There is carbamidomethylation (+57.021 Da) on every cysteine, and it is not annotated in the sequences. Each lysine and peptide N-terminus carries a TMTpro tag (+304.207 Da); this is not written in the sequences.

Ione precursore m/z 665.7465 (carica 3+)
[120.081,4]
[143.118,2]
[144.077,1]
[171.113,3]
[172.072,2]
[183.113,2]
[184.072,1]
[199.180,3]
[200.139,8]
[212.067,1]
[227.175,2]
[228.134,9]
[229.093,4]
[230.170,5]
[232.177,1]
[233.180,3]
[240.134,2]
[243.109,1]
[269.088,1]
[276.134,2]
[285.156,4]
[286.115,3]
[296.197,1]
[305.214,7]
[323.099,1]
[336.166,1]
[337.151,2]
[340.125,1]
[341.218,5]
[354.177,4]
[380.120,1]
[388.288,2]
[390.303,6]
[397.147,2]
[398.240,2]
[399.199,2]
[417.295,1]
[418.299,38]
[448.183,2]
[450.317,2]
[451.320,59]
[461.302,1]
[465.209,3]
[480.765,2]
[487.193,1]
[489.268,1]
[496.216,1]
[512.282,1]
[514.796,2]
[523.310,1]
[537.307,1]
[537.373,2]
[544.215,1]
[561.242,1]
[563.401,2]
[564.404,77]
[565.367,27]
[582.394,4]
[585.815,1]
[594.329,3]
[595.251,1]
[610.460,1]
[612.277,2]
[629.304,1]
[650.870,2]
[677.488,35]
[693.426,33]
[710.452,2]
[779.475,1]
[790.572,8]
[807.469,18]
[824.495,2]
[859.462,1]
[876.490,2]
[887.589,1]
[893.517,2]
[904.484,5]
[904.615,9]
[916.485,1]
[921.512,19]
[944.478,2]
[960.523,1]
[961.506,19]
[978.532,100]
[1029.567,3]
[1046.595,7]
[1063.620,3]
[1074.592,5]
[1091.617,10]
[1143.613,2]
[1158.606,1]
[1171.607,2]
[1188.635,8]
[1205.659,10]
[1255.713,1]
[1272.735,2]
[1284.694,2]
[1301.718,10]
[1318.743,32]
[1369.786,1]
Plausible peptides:
#1 IFQNNGLNLLLK | 99%
Modified residues: only the fixed ones
Elemental formula: C80[13C]14H157N19[15N]4O23
Error: +0.1 ppm
Intensity explained: 85%
Bond coverage: 11 of 11
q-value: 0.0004
Source protein: Protein unc-45 homolog B (UNC45B, A0A9F2WF69)
Location: 173-184
Protein's organism: Python bivittatus
Residues the ladder does not order: none
Fragment ions: {"imm F": 120.081, "int. GL-CO": 143.118, "int. NG-CO": 144.077, "int. GL": 171.113, "int. NG": 172.072, "int. LL-CO": 199.180, "int. LN-CO": 200.139, "int. LL": 227.175, "int. LN": 228.134, "int. NN": 229.093, "int. QN": 243.109, "int. FQ": 276.134, "int. NGL": 285.156, "int. NNG": 286.115, "cleaved tag": 305.214, "int. LNL": 341.218, "a1": 390.303, "int. GLNL": 398.240, "int. NNGL": 399.199, "b1": 418.299, "y1": 451.320, "a2": 537.373, "y2": 564.404, "b2": 565.367, "y3": 677.488, "b3": 693.426, "a4": 779.475, "y4": 790.572, "b4": 807.469, "y5-NH3": 887.589, "a5": 893.517, "b5-NH3": 904.484, "y5": 904.615, "b5": 921.512, "b6-H2O": 960.523, "b6-NH3": 961.506, "b6": 978.532, "a7": 1063.620, "b7-NH3": 1074.592, "b7": 1091.617, "b8-NH3": 1188.635, "b8": 1205.659, "b9-NH3": 1301.718, "b9": 1318.743}

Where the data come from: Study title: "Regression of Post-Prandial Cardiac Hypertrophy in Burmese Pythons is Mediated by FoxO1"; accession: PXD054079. Sample species: Python bivittatus. Recorded for this sample: material: heart ventricle tissue; mixed: pooled feeding timepoints (TMT multiplex). The sample was digested using trypsin. Instrument for these spectra: Q Exactive HF-X. Note that fragments of known charge are reported as if singly charged.